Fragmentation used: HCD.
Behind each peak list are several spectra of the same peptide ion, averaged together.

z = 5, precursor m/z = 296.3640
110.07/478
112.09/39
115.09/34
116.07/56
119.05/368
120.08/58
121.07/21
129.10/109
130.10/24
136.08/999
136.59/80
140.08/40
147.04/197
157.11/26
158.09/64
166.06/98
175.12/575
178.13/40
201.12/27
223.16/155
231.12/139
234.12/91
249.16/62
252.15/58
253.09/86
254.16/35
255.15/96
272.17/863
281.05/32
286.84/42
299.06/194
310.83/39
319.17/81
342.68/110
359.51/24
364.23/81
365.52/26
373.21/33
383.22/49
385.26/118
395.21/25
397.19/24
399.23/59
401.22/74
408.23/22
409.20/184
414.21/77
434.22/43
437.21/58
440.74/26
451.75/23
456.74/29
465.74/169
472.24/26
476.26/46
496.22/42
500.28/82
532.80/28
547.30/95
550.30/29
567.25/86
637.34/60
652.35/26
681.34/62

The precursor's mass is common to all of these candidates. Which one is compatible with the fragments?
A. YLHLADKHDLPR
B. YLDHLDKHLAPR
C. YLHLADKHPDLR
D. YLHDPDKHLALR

A, i.e. YLHLADKHDLPR. Matches among the b and y ions: 14 for A, 5 for B, 11 for C and 5 for D.

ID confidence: near certain, 99%
Ion assignments:
  110.07 imm(H)
  112.09 imm(R-NH3)
  136.08 imm(Y)
  136.59 y2(2+)
  157.11 y1-H2O
  158.09 y1-NH3
  175.12 y1
  249.16 a2
  253.09 int. HD
  254.16 y2-H2O
  255.15 y2-NH3
  272.17 y2
  319.17 y5(2+)
  364.23 int. LHL
  383.22 y6(2+)
  385.26 y3
  401.22 y10(3+)
  414.21 b3
  437.21 int. HLAD
  440.74 y7(2+)
  476.26 y8(2+)
  496.22 int. DKHD
  500.28 y4
  532.80 y9(2+)
  637.34 y5
  652.35 b11(2+)